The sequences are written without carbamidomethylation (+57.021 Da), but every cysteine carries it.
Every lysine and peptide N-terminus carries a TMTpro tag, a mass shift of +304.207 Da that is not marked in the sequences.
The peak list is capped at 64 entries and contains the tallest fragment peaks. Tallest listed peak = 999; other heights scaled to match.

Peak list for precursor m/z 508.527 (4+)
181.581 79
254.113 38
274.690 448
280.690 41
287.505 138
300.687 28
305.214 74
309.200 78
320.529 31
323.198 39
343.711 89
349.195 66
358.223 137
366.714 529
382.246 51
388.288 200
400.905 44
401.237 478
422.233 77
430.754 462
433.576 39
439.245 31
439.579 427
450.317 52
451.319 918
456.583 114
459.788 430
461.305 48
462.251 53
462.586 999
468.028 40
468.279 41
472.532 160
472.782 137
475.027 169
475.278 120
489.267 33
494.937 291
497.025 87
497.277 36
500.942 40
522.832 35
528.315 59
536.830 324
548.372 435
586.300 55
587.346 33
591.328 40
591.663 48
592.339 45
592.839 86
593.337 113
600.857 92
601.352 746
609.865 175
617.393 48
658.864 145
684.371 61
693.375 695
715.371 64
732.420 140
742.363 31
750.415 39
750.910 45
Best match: RRAGDVLEDS(+79.97)PK - confident
Modifications: phosphorylation on S10
Elemental formula: C71[13C]14H146N21[15N]4O29P
Bonds covered: 7 of 11
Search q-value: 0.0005
Order taken from the database: R1-D5
Peak labels:
181.581 79 n/a
254.113 38 n/a
274.690 448 y_2 2+
280.690 41 n/a
287.505 138 b_5 3+
300.687 28 n/a
305.214 74 cleaved tag
309.200 78 y_3-H3PO4 2+
320.529 31 b_6 3+
323.198 39 n/a
343.711 89 n/a
349.195 66 n/a
358.223 137 b_7 3+
366.714 529 y_4-H3PO4 2+
382.246 51 n/a
388.288 200 n/a
400.905 44 n/a
401.237 478 b_8 3+
422.233 77 n/a
430.754 462 b_5 2+
433.576 39 n/a
439.245 31 n/a
439.579 427 b_9 3+
450.317 52 n/a
451.319 918 y_1
456.583 114 n/a
459.788 430 n/a
461.305 48 n/a
462.251 53 n/a
462.586 999 n/a
468.028 40 n/a
468.279 41 n/a
472.532 160 n/a
472.782 137 n/a
475.027 169 n/a
475.278 120 n/a
489.267 33 n/a
494.937 291 n/a
497.025 87 n/a
497.277 36 n/a
500.942 40 n/a
522.832 35 n/a
528.315 59 b_7-NH3 2+
536.830 324 b_7 2+
548.372 435 y_2
586.300 55 y_7 2+
587.346 33 n/a
591.328 40 n/a
591.663 48 n/a
592.339 45 n/a
592.839 86 b_8-NH3 2+
593.337 113 b_8-NH3 2+ 13C
600.857 92 n/a
601.352 746 b_8 2+
609.865 175 n/a
617.393 48 y_3-H3PO4
658.864 145 b_9 2+
684.371 61 n/a
693.375 695 b_10-H3PO4 2+
715.371 64 y_3
732.420 140 y_4-H3PO4
742.363 31 b_10 2+
750.415 39 n/a
750.910 45 n/a

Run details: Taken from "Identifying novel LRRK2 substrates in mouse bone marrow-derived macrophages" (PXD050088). The sample was taken from Mus musculus. The study asks how the Parkinson's disease-linked LRRK2 G2019S variant, and a kinase-dead D1994A mutant, change LRRK2 substrate phosphorylation in mouse bone marrow-derived macrophages after lysosomal damage. Wild-type and mutant macrophages, untreated or treated with LLOMe, were compared by TMTpro 16-plex proteomics and phosphoproteomics with four replicates per condition. The sample: material: bone marrow-derived macrophages. Digestion protease: trypsin. These are CID spectra acquired on Orbitrap Eclipse.